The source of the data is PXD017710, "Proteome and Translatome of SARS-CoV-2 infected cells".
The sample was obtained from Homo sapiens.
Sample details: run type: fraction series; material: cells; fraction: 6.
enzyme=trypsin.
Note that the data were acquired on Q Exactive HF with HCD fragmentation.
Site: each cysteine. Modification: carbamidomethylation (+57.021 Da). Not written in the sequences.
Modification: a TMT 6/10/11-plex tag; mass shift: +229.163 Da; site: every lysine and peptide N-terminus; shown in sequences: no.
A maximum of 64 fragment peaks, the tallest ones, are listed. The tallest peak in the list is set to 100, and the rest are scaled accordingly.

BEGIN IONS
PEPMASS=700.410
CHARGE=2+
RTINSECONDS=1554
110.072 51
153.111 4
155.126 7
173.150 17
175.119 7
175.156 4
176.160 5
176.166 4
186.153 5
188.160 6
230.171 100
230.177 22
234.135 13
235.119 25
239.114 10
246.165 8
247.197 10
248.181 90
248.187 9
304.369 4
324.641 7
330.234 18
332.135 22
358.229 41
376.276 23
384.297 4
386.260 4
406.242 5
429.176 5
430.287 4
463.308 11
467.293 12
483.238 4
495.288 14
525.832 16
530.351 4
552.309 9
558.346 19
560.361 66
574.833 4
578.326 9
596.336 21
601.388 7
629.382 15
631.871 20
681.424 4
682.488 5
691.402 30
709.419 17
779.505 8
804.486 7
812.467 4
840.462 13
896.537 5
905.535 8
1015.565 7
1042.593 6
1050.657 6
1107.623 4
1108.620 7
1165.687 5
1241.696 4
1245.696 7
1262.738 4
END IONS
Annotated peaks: 376.28 is y_1 | 463.31 is y_2 | 560.36 is y_3 | 691.40 is y_4 | 804.49 is y_5 | 905.54 is y_6 | 1042.59 is y_7 | 358.23 is b_1 | 495.29 is b_2 | 596.34 is b_3 | 709.42 is b_4 | 840.46 is b_5 | 578.33 is b_3-H2O | 330.23 is a_1 | 467.29 is a_2 | 681.42 is a_4 | 812.47 is a_5 | 483.24 is internal HTIM | 110.07 is imm H | 230.17 is tag ion
Potential peptides:
1. QHTIMPSK, probability 99%
Modified residues: only the fixed ones
Chemical formula: C56[13C]8H108N14[15N]2O16S
Monoisotopic mass: 1398.8059 Da
Intensity explained: 50%
Bond coverage: 7 of 7
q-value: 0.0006
Source protein: S-methyl-5'-thioadenosine phosphorylase (MTAP, Q13126)
Protein positions: 64-71
Species: Homo sapiens
Measured neutral mass: 1398.805 Da
Order not shown by the fragments: none